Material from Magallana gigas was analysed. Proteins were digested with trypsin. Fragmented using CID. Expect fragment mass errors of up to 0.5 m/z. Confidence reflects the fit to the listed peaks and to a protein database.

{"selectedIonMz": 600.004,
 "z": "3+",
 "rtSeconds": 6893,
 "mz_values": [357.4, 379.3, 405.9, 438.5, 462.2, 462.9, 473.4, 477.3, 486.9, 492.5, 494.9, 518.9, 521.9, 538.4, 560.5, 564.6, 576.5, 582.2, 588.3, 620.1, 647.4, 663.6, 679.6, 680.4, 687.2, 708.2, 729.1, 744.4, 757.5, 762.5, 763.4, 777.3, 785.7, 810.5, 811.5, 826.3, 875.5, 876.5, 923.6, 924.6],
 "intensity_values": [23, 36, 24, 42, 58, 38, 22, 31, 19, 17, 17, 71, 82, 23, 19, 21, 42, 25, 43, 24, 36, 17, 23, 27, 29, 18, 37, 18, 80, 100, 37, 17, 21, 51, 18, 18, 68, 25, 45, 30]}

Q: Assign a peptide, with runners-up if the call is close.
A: DLKPENLLLDSSLNVK (confidence 0.99)

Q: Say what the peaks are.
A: 473.4 = y4; 560.5 = y5; 647.4 = y6; 762.5 = y7; 875.5 = y8; 438.5 = y8^2; 494.9 = y9^2; 785.7 = y14^2; 810.5 = b7; 405.9 = b7^2; 923.6 = b8; 462.2 = b8^2; 518.9 = b9^2; 576.5 = b10^2; 620.1 = b11^2; 663.6 = b12^2; 777.3 = b14^2; 744.4 = y7-H2O; 680.4 = b6-NH3; 763.4 = y7+i; 811.5 = b7+i; 876.5 = y8+i; 924.6 = b8+i

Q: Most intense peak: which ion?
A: The ion y7 accounts for m/z 762.5: the last 7 residues (DSSLNVK), charge 1+.